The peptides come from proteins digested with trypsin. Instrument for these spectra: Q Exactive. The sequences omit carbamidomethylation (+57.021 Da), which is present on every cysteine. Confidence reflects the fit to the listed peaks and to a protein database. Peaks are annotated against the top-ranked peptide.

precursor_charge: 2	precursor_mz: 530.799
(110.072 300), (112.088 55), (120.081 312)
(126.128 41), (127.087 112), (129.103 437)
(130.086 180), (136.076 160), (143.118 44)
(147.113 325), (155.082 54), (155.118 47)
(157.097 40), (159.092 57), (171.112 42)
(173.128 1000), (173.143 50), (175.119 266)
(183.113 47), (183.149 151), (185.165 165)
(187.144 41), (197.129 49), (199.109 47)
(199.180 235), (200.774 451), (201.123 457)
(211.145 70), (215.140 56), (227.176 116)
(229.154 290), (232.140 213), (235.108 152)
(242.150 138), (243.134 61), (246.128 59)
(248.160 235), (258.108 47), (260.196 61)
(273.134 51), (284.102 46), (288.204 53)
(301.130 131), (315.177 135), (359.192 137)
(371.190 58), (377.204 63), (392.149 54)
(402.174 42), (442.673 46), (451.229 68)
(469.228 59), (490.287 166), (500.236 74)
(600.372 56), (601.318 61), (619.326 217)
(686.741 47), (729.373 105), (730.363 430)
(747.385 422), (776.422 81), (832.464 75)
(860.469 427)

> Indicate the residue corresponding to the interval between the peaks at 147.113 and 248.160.
gap=101.047; residue=threonine (T); residue mass=101.048

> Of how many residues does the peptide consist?
The peptide has 9 residues.

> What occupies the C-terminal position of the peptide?
K, lysine.

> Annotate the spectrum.
y1 147.113
y2 248.160
y3 377.204
y4 490.287
y5 619.326
y6 747.385
y7 860.469
b2 201.123
y1-H2O 129.103
y1-NH3 130.086
y3-H2O 359.192
y5-H2O 601.318
y6-H2O 729.373
y6-NH3 730.363
b2-H2O 183.113
a2 173.128
internal LI-CO 199.180
internal EL-CO 215.140
internal LI 227.176
internal IQ 242.150
internal EL 243.134
internal QE 258.108
internal IQE 371.190
internal QELE 500.236

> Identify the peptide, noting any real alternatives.
SLIQELETK
Certainty: secure, 99%
Competing matches: none

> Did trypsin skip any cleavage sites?
No missed sites.

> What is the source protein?
Signal transducer and activator of transcription (413742, A0A7M7R9V1), residues 63 to 71.

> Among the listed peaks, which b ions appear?
b2.

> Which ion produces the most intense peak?
m/z 173.128 represents a2, namely the first 2 residues (SL), charge 1+, minus CO.